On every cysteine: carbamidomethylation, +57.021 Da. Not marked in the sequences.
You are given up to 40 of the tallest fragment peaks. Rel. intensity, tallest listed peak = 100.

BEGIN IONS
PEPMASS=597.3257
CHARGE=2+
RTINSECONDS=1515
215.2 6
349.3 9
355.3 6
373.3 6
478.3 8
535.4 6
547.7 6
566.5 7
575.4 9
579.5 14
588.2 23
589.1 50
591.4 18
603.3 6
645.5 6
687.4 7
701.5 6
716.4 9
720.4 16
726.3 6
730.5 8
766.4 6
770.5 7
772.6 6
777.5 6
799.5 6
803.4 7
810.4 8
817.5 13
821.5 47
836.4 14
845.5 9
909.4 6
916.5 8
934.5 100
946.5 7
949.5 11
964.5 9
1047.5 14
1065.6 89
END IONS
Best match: KMLTEIETTK - 0.99
Chemical formula: C51H92N12O18S
Monoisotopic mass: 1192.6373 Da
Matched intensity: 67%
Backbone bonds with an ion: 9 of 9
Precursor neutral mass: 1192.637 Da
Order not fixed by the main ion series: none
Peak identities:
mz,ion
349.3,y3
478.3,y4
591.4,y5
720.4,y6
821.5,y7
934.5,y8
1065.6,y9
373.3,b3
603.3,b5
716.4,b6
845.5,b7
946.5,b8
1047.5,b9
803.4,y7-H2O
916.5,y8-H2O
355.3,b3-H2O
575.4,a5
817.5,a7
588.2,parent-H2O^2

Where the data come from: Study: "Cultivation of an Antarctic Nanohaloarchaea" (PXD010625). Conditions of this sample: run type: fraction series; organism: Candidatus Nanohaloarchaeum antarcticus with Halorubrum lacusprofundi (enrichment co-culture); material: cells (whole cell protein extract); extract: SDS-PAGE gel slice, in-gel trypsin digest; fraction: gel slice below 52 kDa. Enzyme used for proteolysis: trypsin. For these measurements the instrument was Orbitrap Fusion Lumos. MS2 resolution: low (0.5 m/z tolerance).